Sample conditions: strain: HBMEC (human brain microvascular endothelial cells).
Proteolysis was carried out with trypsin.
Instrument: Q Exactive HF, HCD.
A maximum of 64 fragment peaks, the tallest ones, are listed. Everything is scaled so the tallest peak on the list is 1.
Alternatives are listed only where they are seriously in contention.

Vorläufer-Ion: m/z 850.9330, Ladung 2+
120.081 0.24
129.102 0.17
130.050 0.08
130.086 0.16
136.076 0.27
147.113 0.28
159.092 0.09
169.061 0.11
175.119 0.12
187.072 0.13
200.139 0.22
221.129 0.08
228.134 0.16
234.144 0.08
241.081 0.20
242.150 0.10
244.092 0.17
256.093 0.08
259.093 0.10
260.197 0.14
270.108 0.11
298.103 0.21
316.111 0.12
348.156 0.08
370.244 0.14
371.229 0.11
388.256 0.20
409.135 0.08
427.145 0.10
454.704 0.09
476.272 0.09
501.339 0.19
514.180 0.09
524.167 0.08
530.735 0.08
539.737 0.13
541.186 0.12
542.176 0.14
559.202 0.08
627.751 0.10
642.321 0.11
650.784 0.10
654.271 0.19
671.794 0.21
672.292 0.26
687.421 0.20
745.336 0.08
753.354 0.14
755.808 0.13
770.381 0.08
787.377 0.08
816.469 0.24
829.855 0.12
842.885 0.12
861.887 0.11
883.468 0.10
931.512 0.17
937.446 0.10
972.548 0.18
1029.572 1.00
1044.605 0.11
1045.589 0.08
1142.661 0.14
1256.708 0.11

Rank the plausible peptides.
1. EGEENIGGVEWLQIK [confident]

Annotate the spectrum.
1029.572 = y9, 147.113 = y1, 672.292 = b6, 816.469 = y6, 200.139 = internal NI-CO, 298.103 = b3-H2O, 241.081 = internal EE-H2O, 388.256 = y3, 687.421 = y5, 501.339 = y4, 654.271 = b6-H2O, 972.548 = y8, 129.102 = y1-H2O, 244.092 = internal EN, 130.086 = y1-NH3, 228.134 = internal NI, 370.244 = y3-H2O, 260.197 = y2, 1142.661 = y10, 542.176 = b5-NH3, 187.072 = b2, 316.111 = b3, 541.186 = b5-H2O, 371.229 = y3-NH3, 169.061 = b2-H2O, 1256.708 = y11, 242.150 = internal LQ, 427.145 = b4-H2O, 259.093 = internal EE, 159.092 = W immonium, 559.202 = b5

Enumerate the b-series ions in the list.
b2, b3, b5 and b6.

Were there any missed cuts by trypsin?
Count: 0.

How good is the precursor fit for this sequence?
We calculate m/z 850.9281, so the error is +5.7 ppm.